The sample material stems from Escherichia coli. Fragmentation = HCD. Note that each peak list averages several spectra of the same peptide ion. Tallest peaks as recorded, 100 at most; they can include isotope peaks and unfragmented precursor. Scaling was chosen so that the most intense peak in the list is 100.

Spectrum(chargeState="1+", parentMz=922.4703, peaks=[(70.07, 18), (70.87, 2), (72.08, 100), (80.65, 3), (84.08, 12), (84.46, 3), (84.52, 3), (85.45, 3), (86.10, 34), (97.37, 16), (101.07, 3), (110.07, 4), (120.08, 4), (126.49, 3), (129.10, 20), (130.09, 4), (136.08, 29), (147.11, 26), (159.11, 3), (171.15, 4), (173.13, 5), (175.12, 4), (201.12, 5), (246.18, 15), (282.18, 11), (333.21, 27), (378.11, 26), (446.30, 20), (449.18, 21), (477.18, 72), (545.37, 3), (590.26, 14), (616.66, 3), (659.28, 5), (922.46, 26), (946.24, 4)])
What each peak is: y1 = 147.11, y2 = 246.18, y3 = 333.21, y4 = 446.30, y5 = 545.37, b3 = 378.11, b4 = 477.18, b5 = 590.26, y1-H2O = 129.10, b6-H2O = 659.28, a4 = 449.18, p = 922.46, internal LS-CO = 173.13, internal LS = 201.12, immonium V = 72.08, immonium K-NH3 = 84.08, immonium L/I = 86.10, immonium Y = 136.08
Ranked matches:
1. C[Pyro-carbamidomethyl]AYVLSVK 99%
Mods: cyclised carbamidomethylation on C1; Monoisotopic mass: 921.4630 Da; Order not shown by the fragments: C1-Y3